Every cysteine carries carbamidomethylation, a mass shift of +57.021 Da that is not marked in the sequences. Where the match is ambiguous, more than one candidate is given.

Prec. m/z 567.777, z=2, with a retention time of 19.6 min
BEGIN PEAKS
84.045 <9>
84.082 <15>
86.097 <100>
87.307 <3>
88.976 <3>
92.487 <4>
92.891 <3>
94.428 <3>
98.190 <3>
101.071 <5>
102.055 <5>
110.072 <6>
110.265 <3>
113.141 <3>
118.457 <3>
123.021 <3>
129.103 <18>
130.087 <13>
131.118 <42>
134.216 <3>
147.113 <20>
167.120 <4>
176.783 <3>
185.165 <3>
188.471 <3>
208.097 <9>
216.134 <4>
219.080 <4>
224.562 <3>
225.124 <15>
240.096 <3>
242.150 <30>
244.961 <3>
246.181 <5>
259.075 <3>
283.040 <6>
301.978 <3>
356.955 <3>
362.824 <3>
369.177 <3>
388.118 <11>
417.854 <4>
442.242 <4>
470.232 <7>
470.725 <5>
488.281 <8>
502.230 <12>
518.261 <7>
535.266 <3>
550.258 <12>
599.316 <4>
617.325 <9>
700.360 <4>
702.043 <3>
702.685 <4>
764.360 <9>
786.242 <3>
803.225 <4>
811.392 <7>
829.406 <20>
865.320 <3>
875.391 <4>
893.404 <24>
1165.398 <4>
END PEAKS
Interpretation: LQEM(ox)ENQVK
ID confidence: 0.99
Modifications: oxidation on M4; Elemental formula: C46H79N13O18S; Theoretical neutral mass: 1133.5387 Da; Cleavages seen: 6 of 8; Measured neutral mass: 1133.539 Da; Order taken from the database: L1-Q2, N6-Q7
Peak identities:
BEGIN PEAKS
84.045 <9> = immonium E-H2O
84.082 <15> = immonium K-NH3
86.097 <100> = immonium L/I
87.307 <3> = n/a
88.976 <3> = n/a
92.487 <4> = n/a
92.891 <3> = n/a
94.428 <3> = n/a
98.190 <3> = n/a
101.071 <5> = immonium Q
102.055 <5> = immonium E
110.072 <6> = n/a
110.265 <3> = n/a
113.141 <3> = n/a
118.457 <3> = n/a
123.021 <3> = n/a
129.103 <18> = y1-H2O
130.087 <13> = y1-NH3
131.118 <42> = n/a
134.216 <3> = n/a
147.113 <20> = y1
167.120 <4> = n/a
176.783 <3> = n/a
185.165 <3> = n/a
188.471 <3> = n/a
208.097 <9> = n/a
216.134 <4> = n/a
219.080 <4> = n/a
224.562 <3> = n/a
225.124 <15> = b2-NH3
240.096 <3> = n/a
242.150 <30> = b2
244.961 <3> = n/a
246.181 <5> = y2
259.075 <3> = n/a
283.040 <6> = n/a
301.978 <3> = n/a
356.955 <3> = n/a
362.824 <3> = n/a
369.177 <3> = n/a
388.118 <11> = n/a
417.854 <4> = n/a
442.242 <4> = n/a
470.232 <7> = n/a
470.725 <5> = n/a
488.281 <8> = y4
502.230 <12> = y8-H2O++
518.261 <7> = n/a
535.266 <3> = n/a
550.258 <12> = n/a
599.316 <4> = y5-H2O
617.325 <9> = y5
700.360 <4> = y6-CH4SO
702.043 <3> = n/a
702.685 <4> = n/a
764.360 <9> = y6
786.242 <3> = n/a
803.225 <4> = n/a
811.392 <7> = n/a
829.406 <20> = y7-CH4SO
865.320 <3> = n/a
875.391 <4> = y7-H2O
893.404 <24> = y7
1165.398 <4> = n/a
END PEAKS

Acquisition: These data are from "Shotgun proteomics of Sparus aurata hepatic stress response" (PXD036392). Sampled organism(s): Sparus aurata. Enzyme used for proteolysis: trypsin. The instrument was Q Exactive.